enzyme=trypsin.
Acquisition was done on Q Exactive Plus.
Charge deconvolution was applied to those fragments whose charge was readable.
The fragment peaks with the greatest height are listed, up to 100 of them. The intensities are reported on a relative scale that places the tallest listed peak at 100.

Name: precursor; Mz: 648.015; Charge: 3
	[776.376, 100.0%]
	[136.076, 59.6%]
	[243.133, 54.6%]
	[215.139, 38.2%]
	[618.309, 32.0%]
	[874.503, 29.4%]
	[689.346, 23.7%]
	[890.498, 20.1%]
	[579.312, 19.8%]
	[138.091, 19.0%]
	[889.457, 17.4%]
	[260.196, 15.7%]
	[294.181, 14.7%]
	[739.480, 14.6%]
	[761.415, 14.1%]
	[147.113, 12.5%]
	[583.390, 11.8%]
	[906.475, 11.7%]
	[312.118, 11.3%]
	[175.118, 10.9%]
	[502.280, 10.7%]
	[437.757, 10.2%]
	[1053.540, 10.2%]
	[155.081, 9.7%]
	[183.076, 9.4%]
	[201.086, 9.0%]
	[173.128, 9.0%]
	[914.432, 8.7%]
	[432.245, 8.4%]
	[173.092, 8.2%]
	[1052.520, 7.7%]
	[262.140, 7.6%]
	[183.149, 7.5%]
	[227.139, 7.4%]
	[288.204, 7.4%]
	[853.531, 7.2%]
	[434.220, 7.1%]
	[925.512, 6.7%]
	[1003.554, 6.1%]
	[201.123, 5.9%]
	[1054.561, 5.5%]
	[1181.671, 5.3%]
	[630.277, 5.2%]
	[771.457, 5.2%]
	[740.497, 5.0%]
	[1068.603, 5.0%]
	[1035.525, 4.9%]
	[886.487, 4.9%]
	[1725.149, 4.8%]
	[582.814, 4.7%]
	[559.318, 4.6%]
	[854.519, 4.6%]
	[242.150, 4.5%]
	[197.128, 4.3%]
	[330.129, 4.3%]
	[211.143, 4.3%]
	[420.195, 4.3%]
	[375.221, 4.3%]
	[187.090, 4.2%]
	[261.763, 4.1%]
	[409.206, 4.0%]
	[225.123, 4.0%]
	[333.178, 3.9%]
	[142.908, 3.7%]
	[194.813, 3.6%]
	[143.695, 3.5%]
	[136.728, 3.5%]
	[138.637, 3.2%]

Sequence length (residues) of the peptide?
Residue count: 17.

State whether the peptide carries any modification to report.
No.

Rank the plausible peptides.
1. IQKPIFYYLSAGEGDIK, very strong, 99%

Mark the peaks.
Imm-Y 136.076; y_1 147.113; b_2-NH3 225.123; b_2 242.150; y_2 260.196; y_3 375.221; y_4 432.245; y_6 618.309; y_7 689.346; y_8 776.376; y_9 889.457; y_10 1052.520

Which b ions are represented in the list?
b2.

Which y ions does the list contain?
y1, y2, y3, y4, y6, y7, y8, y9 and y10.

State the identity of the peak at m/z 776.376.
The signal at m/z 776.376 corresponds to y_8, namely the last 8 residues (SAGEGDIK), charge 1+.